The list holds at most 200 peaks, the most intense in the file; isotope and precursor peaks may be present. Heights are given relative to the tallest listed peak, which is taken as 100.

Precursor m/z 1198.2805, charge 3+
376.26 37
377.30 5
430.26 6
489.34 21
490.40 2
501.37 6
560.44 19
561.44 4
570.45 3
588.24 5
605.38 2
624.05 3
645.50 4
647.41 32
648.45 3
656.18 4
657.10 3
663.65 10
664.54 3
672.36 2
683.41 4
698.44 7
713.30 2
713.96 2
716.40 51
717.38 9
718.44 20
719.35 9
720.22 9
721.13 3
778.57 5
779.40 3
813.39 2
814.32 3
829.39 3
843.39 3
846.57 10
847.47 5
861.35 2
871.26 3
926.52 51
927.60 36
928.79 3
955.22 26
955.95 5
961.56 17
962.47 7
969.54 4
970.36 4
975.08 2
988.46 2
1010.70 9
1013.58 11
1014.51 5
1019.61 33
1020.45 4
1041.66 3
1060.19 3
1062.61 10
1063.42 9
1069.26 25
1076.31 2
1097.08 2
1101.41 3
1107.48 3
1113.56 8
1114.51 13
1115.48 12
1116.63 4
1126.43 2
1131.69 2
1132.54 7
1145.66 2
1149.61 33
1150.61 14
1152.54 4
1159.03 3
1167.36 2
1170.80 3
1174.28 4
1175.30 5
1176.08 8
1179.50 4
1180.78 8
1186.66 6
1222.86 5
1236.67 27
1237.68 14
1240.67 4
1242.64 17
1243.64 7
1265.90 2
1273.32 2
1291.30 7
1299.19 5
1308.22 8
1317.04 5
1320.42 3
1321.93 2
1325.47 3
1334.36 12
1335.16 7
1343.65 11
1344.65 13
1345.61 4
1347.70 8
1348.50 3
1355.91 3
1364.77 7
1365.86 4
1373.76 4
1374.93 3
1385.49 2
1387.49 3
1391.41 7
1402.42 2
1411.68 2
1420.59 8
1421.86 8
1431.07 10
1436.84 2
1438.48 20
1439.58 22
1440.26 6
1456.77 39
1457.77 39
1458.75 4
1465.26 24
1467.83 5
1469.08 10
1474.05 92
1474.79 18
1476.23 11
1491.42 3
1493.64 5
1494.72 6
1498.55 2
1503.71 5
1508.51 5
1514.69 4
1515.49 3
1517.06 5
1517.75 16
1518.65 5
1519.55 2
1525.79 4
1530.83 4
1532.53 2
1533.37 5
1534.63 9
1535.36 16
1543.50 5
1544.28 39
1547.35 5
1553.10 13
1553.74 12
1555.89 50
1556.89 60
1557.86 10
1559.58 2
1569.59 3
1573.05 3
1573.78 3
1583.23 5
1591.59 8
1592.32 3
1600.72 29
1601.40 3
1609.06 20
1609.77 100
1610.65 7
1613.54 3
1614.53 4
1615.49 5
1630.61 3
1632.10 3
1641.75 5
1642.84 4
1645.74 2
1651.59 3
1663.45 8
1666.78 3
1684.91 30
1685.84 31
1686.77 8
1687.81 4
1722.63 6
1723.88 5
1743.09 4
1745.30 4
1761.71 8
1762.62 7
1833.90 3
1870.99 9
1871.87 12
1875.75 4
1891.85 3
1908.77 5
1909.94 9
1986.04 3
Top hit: [TMT6plex]-TVASQPISTQTLVEGENDEQSSTDQASAIK[TMT6plex] (firm, 99%)
Theoretical neutral mass: 3591.8157 Da | Backbone bonds with an ion: 24 of 29 | Species: Homo sapiens | Residues the ladder does not order: T1-V2, S4-Q5, G15-E16, N17-E19
Annotation:
* 376.26 = y1
* 489.34 = y2
* 560.44 = y3
* 647.41 = y4
* 718.44 = y5
* 846.57 = y6
* 961.56 = y7
* 1062.61 = y8
* 1149.61 = y9
* 1236.67 = y10
* 1364.77 = y11
* 955.22 = y16^2
* 1019.61 = y17^2
* 1069.26 = y18^2
* 1176.08 = y20^2
* 1334.36 = y23^2
* 1439.58 = y25^2
* 430.26 = b2
* 501.37 = b3
* 716.40 = b5
* 813.39 = b6
* 1013.58 = b8
* 1114.51 = b9
* 1242.64 = b10
* 1343.65 = b11
* 1456.77 = b12
* 1555.89 = b13
* 1684.91 = b14
* 1870.99 = b16
* 1438.48 = b25^2
* 1474.05 = b26^2
* 1553.10 = b28^2
* 1609.77 = b29^2
* 1347.70 = y11-NH3
* 1010.70 = y17-H2O^2
* 926.52 = b7 or y15^2
* 1600.72 = b29-H2O^2 or b29-NH3^2
* 377.30 = y1+i
* 490.40 = y2+i
* 561.44 = y3+i
* 648.45 = y4+i
* 717.38 = b5+i
* 719.35 = y5+i
* 847.47 = y6+i
* 962.47 = y7+i
* 1014.51 = b8+i
* 1150.61 = y9+i
* 1237.68 = y10+i
* 1243.64 = b10+i
* 1348.50 = y11-NH3+i
* 1365.86 = y11+i
* 1457.77 = b12+i
* 1685.84 = b14+i
* 1871.87 = b16+i

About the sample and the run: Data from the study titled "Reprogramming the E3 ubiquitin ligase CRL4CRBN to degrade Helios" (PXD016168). Origin (species): Homo sapiens. Sample details: run type: fraction series; strain: Jurkat; material: cells; health: T-cell acute lymphoblastic leukemia cell line; time: 4 hours; tmt channels: vehicle (DMSO) x3, ALV1 1 µM, ALV2 1 µM; fraction: 3. Proteins were digested with trypsin. Mass spectrometer: Orbitrap Fusion Lumos. Fragmentation method: CID. Low-resolution MS/MS; allow 0.5 m/z on fragment masses.